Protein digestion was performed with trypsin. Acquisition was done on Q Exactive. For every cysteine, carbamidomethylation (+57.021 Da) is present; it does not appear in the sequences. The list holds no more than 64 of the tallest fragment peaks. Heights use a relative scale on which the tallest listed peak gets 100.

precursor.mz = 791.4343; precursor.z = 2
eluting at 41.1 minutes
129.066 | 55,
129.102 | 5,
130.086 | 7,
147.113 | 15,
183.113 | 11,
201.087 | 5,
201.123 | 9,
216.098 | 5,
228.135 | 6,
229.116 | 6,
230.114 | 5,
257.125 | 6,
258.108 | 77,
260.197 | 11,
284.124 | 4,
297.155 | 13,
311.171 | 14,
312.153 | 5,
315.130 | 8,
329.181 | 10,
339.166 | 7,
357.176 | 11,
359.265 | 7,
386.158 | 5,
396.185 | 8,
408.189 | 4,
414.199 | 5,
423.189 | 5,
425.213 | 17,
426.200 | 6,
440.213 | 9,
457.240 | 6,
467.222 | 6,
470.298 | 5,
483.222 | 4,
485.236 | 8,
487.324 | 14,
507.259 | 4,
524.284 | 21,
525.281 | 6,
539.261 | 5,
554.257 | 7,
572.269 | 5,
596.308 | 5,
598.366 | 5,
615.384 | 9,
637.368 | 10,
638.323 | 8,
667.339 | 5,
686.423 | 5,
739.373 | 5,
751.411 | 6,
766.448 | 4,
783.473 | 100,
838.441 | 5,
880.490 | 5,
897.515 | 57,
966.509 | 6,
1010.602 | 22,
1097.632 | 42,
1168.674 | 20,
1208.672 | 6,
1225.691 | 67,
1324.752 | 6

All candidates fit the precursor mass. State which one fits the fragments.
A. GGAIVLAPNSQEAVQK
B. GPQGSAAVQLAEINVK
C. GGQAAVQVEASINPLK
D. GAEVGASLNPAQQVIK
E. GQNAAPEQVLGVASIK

D.

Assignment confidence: confident
Assignments: 129.066 (b(2)), 129.102 (y(1)-H2O), 130.086 (y(1)-NH3), 147.113 (y(1)), 183.113 (internal SL-H2O), 201.087 (internal AE), 201.123 (internal SL), 216.098 (internal GAS), 228.135 (internal LN), 229.116 (internal EV), 230.114 (a(3)), 257.125 (internal QQ), 258.108 (b(3)), 260.197 (y(2)), 297.155 (internal PAQ), 329.181 (a(4)), 339.166 (b(4)-H2O), 357.176 (b(4)), 359.265 (y(3)), 396.185 (b(5)-H2O), 414.199 (b(5)), 425.213 (internal PAQQ), 457.240 (a(6)), 467.222 (b(6)-H2O), 470.298 (y(4)-NH3), 485.236 (b(6)), 487.324 (y(4)), 524.284 (internal PAQQV), 554.257 (b(7)-H2O), 572.269 (b(7)), 615.384 (y(5)), 637.368 (internal PAQQVI), 667.339 (b(8)-H2O), 686.423 (y(6)), 766.448 (y(7)-NH3), 783.473 (y(7)), 880.490 (y(8)-NH3), 897.515 (y(8)), 1010.602 (y(9)), 1097.632 (y(10)), 1168.674 (y(11)), 1208.672 (y(12)-NH3), 1225.691 (y(12)), 1324.752 (y(13))